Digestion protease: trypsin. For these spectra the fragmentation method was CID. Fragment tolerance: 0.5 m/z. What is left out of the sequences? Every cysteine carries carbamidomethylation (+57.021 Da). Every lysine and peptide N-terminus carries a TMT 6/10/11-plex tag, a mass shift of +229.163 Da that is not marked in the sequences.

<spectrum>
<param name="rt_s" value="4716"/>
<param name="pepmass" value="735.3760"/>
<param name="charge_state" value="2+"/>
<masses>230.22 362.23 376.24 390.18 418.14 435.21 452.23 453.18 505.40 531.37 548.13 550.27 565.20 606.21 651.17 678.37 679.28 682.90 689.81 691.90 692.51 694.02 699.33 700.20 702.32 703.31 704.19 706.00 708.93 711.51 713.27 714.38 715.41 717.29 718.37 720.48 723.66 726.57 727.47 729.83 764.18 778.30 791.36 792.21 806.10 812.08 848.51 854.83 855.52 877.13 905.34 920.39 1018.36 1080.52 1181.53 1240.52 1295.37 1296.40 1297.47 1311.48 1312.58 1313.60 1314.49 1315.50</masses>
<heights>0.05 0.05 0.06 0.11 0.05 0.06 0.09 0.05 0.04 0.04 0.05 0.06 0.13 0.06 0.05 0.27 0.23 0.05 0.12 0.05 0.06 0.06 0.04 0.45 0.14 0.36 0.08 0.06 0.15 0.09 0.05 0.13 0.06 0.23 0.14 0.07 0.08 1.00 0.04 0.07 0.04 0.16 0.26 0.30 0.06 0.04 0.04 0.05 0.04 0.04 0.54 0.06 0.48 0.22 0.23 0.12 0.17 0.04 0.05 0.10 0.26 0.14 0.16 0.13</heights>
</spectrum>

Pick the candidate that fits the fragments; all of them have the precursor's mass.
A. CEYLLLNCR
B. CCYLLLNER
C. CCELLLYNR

Answer: C

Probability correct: 99%
Fragment assignments: {"precursor-H2O++": 726.57, "b(5)": 905.34, "b(6)": 1018.36, "b(4)": 792.21, "y(5)": 678.37, "y(6)": 791.36, "b(7)": 1181.53, "y(8)": 1080.52, "b(8)": 1295.37, "y(4)": 565.20, "b(1)": 390.18, "y(3)": 452.23, "b(2)": 550.27, "y(7)": 920.39, "y(3)-NH3": 435.21, "a(3)": 651.17, "y(4)-NH3": 548.13, "a(1)": 362.23, "b(8) 13C": 1296.40, "a(4)": 764.18}